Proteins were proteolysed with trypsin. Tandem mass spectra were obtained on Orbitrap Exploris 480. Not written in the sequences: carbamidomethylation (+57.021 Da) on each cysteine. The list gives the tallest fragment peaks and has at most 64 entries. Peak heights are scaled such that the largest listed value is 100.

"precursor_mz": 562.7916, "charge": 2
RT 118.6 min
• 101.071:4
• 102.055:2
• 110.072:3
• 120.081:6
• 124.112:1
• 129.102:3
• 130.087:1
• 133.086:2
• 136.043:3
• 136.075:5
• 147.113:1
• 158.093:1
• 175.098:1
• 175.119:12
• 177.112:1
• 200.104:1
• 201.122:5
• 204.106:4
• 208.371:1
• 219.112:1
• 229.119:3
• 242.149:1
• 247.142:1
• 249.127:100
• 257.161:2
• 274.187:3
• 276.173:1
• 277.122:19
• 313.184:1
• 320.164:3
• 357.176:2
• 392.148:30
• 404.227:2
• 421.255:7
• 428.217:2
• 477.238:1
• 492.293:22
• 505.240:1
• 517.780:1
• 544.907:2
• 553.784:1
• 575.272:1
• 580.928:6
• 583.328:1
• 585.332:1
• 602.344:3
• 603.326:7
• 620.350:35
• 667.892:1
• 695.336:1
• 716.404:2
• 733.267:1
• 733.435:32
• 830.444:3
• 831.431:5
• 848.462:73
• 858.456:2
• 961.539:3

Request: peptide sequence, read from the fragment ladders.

The uncharged mass of the precursor at m/z 562.7916 (2+) is 1123.569 Da.

The y-ion series, read from the C-terminus, with a start of 19.018 (water plus a proton):
y1 175.119: +156.101 = R
y2 274.187: +99.068 = V
y3 421.255: +147.068 = F
y4 492.293: +71.038 = A
y5 620.350: +128.057 = Q
y6 733.435: +113.085 = L/I
y7 848.462: +115.027 = D
y8 961.539: +113.077 = L/I
The last y ion falls 163.04 short of MH+, which corresponds to M(+31.99)

Beginning at a proton (1.007), read the b ions from the N-terminus:
b2 277.122: +276.115 = possibly E + F
b3 392.148: +115.026 = D

The spectrum is assigned to M[Dioxidation]LDLQAFVR, calculated mass 1123.570 Da. Caveat: nothing in these steps tells L from I.

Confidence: 0.90
Interpreted peaks:
- 175.12: y1 +R
- 274.19: y2 +V
- 421.26: y3 +F
- 492.29: y4 +A
- 620.35: y5 +Q
- 733.44: y6 +L
- 848.46: y7 +D
- 961.54: y8 +L
- 277.12: b2 +M[Dioxidation]L
- 392.15: b3 +D
- 158.09: y1-NH3
- 257.16: y2-NH3
- 404.23: y3-NH3
- 603.33: y5-NH3
- 716.40: y6-NH3
- 830.44: y7-H2O
- 831.43: y7-NH3
- 136.04: a1
- 249.13: a2
- 553.78: precursor-H2O++
- 200.10: internal QA
- 201.12: internal LD-CO
- 219.11: internal AF
- 229.12: internal LD
- 242.15: internal LQ
- 247.14: internal FV
- 313.18: internal LQA
- 357.18: internal DLQ
- 101.07: immonium Q
- 120.08: immonium F